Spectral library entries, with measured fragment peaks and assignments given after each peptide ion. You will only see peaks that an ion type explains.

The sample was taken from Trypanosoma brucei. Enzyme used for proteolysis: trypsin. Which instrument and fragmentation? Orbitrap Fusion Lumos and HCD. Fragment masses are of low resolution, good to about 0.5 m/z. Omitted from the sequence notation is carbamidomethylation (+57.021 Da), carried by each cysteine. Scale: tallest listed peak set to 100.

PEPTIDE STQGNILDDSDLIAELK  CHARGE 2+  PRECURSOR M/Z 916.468
1231.67;100 y11
1232.69;63 y11 M+1
1118.60;57 y10
460.30;51 y4
356.24;40 b4-H2O
1119.56;38 y10 M+1
888.57;35 y8
573.35;34 y5
1515.92;33 y14
171.09;30 b2-H2O
260.15;28 y2
300.19;28 b3-NH3
317.21;27 b3
471.27;27 b5-NH3
686.52;26 y6
601.34;26 b6
1516.90;26 y14 M+1
299.25;25 b3-H2O
1003.57;24 y9
Confidence in the match: 99%

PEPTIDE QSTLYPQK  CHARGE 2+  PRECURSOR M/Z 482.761
372.27;100 y3
129.15;45 y1-H2O
136.17;40 Y immonium
535.33;33 y4
101.15;29 a1
575.29;28 b5-H2O
258.20;26 y2-NH3
412.23;26 b4-H2O
198.17;21 b2-H2O
147.14;21 y1
373.28;20 y3 M+1
275.17;16 y2
299.17;15 b3-H2O
257.19;15 y2-H2O
Confidence in the match: 99%

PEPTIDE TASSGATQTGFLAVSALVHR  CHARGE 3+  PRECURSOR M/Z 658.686
682.48;100 y6
852.58;79 y8
175.29;74 y1
781.53;62 y7
173.28;56 b2
595.43;47 y5
965.69;45 y9
683.47;42 y6 M+1
1169.75;41 y11
853.58;40 y8 M+1
1270.83;35 y12
411.40;30 y3
329.26;30 b4-H2O
312.28;29 y2
1170.73;29 y11 M+1
1271.81;28 y12 M+1
524.49;27 y4
966.66;26 y9 M+1
901.64;24 y18++
457.31;24 b6-H2O
386.32;24 b5-H2O
Confidence in the match: 99%